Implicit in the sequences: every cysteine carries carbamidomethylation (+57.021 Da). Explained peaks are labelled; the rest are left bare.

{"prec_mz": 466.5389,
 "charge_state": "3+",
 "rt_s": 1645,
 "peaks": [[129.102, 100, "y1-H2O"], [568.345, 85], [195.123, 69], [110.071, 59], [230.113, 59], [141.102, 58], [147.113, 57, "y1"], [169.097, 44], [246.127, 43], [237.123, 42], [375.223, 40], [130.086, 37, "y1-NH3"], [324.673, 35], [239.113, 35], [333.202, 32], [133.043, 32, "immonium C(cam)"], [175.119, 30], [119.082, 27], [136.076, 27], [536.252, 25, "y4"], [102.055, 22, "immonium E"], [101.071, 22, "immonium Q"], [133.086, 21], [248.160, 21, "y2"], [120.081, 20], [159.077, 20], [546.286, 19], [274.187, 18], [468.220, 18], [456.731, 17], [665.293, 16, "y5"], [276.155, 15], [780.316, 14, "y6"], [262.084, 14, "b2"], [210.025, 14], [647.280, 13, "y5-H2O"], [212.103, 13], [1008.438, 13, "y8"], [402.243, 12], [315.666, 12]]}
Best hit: TCKDLDECQTK
Conf.: 0.99
Mods: only the fixed ones
Error: -1.0 ppm
Bonds covered: 7 of 10
Protein match: Fibrillin-2 (FBN2, P35556)
Organism: Homo sapiens
Neutral mass: 1396.595 Da

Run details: Sample origin: Homo sapiens. Proteins were cut into peptides with trypsin. Fragmentation: HCD.